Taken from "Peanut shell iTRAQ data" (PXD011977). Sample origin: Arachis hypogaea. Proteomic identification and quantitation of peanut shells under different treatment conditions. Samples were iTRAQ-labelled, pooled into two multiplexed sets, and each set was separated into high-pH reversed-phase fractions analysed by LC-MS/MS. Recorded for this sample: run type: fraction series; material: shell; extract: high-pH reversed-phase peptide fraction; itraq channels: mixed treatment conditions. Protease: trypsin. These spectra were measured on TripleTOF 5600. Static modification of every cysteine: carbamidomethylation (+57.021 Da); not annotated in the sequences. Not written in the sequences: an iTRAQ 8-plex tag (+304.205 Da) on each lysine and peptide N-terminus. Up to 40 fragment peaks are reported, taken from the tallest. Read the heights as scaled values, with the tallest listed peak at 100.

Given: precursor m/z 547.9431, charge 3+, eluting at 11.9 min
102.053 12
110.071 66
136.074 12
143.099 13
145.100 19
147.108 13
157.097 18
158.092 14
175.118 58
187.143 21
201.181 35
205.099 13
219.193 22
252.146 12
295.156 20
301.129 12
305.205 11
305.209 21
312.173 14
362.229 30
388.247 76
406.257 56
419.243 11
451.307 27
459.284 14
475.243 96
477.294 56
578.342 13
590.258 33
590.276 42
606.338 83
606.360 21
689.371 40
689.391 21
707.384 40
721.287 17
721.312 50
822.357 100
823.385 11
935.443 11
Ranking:
* TAETLTMDYHR 99%
Modifications: only the fixed ones
Monoisotopic mass: 1640.8135 Da
Bonds covered: 10 of 10
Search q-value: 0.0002
Measured neutral mass: 1640.807 Da
Fragment annotation: imm(E) = 102.05 | imm(H) = 110.07 | imm(Y) = 136.07 | y1-NH3 = 158.09 | y1 = 175.12 | y2-NH3 = 295.16 | int. YH = 301.13 | whole tag = 305.21 | y2 = 312.17 | b1 = 406.26 | b2-H2O = 459.28 | y3 = 475.24 | b2 = 477.29 | a3 = 578.34 | y4 = 590.28 | b3 = 606.34 | b4-H2O = 689.37 | b4 = 707.38 | y5 = 721.31 | y6 = 822.36 | y7 = 935.44